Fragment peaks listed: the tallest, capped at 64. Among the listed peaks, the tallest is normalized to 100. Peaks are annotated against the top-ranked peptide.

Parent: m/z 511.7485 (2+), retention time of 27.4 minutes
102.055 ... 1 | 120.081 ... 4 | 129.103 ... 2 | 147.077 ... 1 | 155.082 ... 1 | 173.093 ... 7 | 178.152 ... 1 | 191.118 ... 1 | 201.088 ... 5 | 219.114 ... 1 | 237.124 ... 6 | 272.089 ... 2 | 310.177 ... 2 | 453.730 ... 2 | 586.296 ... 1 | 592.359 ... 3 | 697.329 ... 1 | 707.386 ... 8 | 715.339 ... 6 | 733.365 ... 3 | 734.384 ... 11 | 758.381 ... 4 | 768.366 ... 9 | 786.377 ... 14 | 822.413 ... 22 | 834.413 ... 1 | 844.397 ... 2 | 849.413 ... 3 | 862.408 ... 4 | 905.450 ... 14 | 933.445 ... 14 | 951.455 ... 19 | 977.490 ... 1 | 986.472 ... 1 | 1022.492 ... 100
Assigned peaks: y2 +FA = 237.124, y5 +RKA = 592.359, y6 +D = 707.386, y7 +D = 822.413, y8 +E = 951.455, b2 +AE = 201.088, b6 = 715.339, b7 +A = 786.377, b8 +F = 933.445, y2-H2O = 219.114, b6-H2O = 697.329, b7-H2O = 768.366, a2 = 173.093, a7 = 758.381, a8 = 905.450, parent = 1022.492, immonium E = 102.055, immonium F = 120.081
Potential peptides:
  AEDDRKAFA (firm)
Modifications: none
Molecular formula: C43H67N13O16
Intensity explained: 86%
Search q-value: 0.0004
Protein: Uncharacterized protein KIAA1671 (KIAA1671, Q9BY89)
Location: 1325-1333
Species: Homo sapiens
Precursor neutral mass: 1021.482 Da
Order not fixed by the main ion series: R5-K6

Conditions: Source species: Homo sapiens. The sample: strain: HCT116; material: colon cancer cells. The peptides were not produced by a protease digestion step. The instrument used was Orbitrap Fusion Lumos.